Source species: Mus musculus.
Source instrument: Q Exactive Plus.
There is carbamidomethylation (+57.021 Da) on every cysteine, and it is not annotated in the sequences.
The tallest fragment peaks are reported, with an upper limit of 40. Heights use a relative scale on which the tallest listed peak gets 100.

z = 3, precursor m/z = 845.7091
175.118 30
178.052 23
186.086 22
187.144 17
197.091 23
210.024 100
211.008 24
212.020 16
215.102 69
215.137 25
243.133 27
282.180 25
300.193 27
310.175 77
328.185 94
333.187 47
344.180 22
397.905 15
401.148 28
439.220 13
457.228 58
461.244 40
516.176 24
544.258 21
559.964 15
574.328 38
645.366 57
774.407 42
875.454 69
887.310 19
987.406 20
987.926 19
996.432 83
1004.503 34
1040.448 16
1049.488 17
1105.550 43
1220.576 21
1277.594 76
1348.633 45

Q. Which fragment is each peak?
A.
175.118,y1 +R
333.187,y3 +SA
461.244,y4 +Q
574.328,y5 +L
645.366,y6 +A
774.407,y7 +E
875.454,y8 +T
1004.503,y9 +E
1105.550,y10 +T
1220.576,y11 +D
1277.594,y12 +G
1348.633,y13 +A
996.432,y19^2
215.102,b2 +[Acetyl]-AT
328.185,b3 +L
457.228,b4 +E
544.258,b5 +S
987.926,y19-NH3^2
197.091,b2-H2O
310.175,b3-H2O
439.220,b4-H2O
300.193,a3
187.144,internal-TL-CO
215.137,internal-TL
243.133,internal-LE
344.180,internal-TLE
401.148,internal-PGMD
516.176,internal-PGMDD

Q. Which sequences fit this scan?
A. [Acetyl]-ATLESPGMDDQAGDTETEALQSAR 0.99